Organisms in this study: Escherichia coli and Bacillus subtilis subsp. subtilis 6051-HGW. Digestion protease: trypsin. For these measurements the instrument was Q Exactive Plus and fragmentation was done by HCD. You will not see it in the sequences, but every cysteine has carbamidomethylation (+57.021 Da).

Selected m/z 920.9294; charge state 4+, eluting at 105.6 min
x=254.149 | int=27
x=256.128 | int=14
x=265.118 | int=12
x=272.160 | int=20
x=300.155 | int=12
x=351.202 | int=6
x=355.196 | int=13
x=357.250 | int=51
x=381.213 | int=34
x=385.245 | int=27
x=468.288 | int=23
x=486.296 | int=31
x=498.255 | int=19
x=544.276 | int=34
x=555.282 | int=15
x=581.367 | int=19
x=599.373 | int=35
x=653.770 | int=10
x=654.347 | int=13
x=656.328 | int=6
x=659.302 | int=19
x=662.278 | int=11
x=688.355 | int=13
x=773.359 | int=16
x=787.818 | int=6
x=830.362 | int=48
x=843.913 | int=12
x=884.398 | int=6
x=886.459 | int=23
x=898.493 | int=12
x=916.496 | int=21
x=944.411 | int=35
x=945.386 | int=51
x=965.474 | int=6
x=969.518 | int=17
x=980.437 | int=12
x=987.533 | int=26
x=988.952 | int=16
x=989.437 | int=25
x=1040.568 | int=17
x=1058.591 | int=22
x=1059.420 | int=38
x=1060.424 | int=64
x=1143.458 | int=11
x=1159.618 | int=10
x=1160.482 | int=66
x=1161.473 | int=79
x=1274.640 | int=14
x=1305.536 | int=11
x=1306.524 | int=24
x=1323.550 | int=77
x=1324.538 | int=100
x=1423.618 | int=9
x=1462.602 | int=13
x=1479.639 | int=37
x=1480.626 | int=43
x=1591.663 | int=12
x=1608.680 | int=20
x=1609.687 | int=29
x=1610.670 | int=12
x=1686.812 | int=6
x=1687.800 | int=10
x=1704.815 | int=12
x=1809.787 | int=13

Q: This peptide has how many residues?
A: 36 amino acid residues.

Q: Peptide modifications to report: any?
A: No, none.

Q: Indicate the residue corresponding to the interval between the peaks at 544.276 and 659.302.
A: The residue mass of aspartate (D) is 115.027, which matches the gap of 115.026.

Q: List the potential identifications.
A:
- LTGITLSTEAATDTGGTNPASIEGVYTDNGNDYYAK	high, 99%

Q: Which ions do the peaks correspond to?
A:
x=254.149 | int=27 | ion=b3-H2O
x=256.128 | int=14 | ion=internal PAS
x=265.118 | int=12 | ion=internal YT
x=272.160 | int=20 | ion=b3
x=300.155 | int=12 | ion=internal IEG
x=351.202 | int=6 | ion=?
x=355.196 | int=13 | ion=?
x=357.250 | int=51 | ion=a4
x=381.213 | int=34 | ion=y3
x=385.245 | int=27 | ion=b4
x=468.288 | int=23 | ion=b5-H2O
x=486.296 | int=31 | ion=b5
x=498.255 | int=19 | ion=internal PASIE
x=544.276 | int=34 | ion=y4
x=555.282 | int=15 | ion=?
x=581.367 | int=19 | ion=b6-H2O
x=599.373 | int=35 | ion=b6
x=653.770 | int=10 | ion=y11-NH3^2+
x=654.347 | int=13 | ion=?
x=656.328 | int=6 | ion=?
x=659.302 | int=19 | ion=y5
x=662.278 | int=11 | ion=y11^2+
x=688.355 | int=13 | ion=?
x=773.359 | int=16 | ion=?
x=787.818 | int=6 | ion=?
x=830.362 | int=48 | ion=y7
x=843.913 | int=12 | ion=?
x=884.398 | int=6 | ion=?
x=886.459 | int=23 | ion=?
x=898.493 | int=12 | ion=b9-H2O
x=916.496 | int=21 | ion=b9
x=944.411 | int=35 | ion=y8
x=945.386 | int=51 | ion=?
x=965.474 | int=6 | ion=?
x=969.518 | int=17 | ion=b10-H2O
x=980.437 | int=12 | ion=y18-NH3^2+
x=987.533 | int=26 | ion=b10
x=988.952 | int=16 | ion=y18^2+
x=989.437 | int=25 | ion=?
x=1040.568 | int=17 | ion=b11-H2O
x=1058.591 | int=22 | ion=?
x=1059.420 | int=38 | ion=?
x=1060.424 | int=64 | ion=?
x=1143.458 | int=11 | ion=y10-NH3
x=1159.618 | int=10 | ion=b12
x=1160.482 | int=66 | ion=y10
x=1161.473 | int=79 | ion=?
x=1274.640 | int=14 | ion=b13
x=1305.536 | int=11 | ion=y11-H2O
x=1306.524 | int=24 | ion=y11-NH3
x=1323.550 | int=77 | ion=y11
x=1324.538 | int=100 | ion=?
x=1423.618 | int=9 | ion=?
x=1462.602 | int=13 | ion=y13-NH3
x=1479.639 | int=37 | ion=y13
x=1480.626 | int=43 | ion=?
x=1591.663 | int=12 | ion=y14-NH3
x=1608.680 | int=20 | ion=y14
x=1609.687 | int=29 | ion=y14 isotope
x=1610.670 | int=12 | ion=?
x=1686.812 | int=6 | ion=b18-H2O
x=1687.800 | int=10 | ion=b18-NH3
x=1704.815 | int=12 | ion=b18
x=1809.787 | int=13 | ion=?

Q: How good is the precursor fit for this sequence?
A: The theoretical m/z is 920.9326, which gives an error of -3.5 ppm.

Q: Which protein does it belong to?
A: Flagellin (fliC, P04949, Escherichia coli), residues 200 to 235.

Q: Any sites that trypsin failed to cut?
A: Zero missed sites.